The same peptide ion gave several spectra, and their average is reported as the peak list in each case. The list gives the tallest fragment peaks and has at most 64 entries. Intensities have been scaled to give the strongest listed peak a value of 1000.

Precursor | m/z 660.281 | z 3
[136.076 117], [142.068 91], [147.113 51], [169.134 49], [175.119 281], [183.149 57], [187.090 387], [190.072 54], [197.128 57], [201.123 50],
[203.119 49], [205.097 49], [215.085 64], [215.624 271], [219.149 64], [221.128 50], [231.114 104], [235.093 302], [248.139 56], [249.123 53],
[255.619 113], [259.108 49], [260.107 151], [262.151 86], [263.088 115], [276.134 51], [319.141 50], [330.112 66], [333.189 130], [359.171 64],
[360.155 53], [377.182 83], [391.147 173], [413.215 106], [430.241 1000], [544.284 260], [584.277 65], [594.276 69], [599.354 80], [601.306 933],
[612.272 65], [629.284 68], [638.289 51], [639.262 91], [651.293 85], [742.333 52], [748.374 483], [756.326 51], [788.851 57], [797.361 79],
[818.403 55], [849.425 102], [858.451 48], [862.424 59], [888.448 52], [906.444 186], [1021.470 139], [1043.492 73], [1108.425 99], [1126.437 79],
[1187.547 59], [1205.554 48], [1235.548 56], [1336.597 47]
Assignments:
175.119 → y(1)
205.097 → internal FG
215.624 → y(4)^2+
221.128 → internal TF-CO
231.114 → internal TF-H2O
235.093 → a(2)
248.139 → internal QF-CO
249.123 → internal TF
260.107 → internal MQ
262.151 → y(2)
263.088 → b(2)
276.134 → internal QF
319.141 → internal FGN
333.189 → y(3)
391.147 → b(3)
413.215 → y(4)-NH3
430.241 → y(4)
544.284 → y(5)
584.277 → y(6)-NH3
601.306 → y(6)
748.374 → y(7)
849.425 → y(8)
906.444 → y(9)
1021.470 → y(10)
Potential peptides:
1) MMQFMT[+57.0215]MDGTFGNPASR [0.99]
Elemental formula: C82H127N23O26S4; Backbone bonds with an ion: 12 of 16; Source protein: Cysteine desulfurase IscS (iscS, P0A6B7); Taxon: Escherichia coli; Order not fixed by the main ion series: F4-M7

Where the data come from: Species of origin: Escherichia coli. Fragmentation was done with HCD.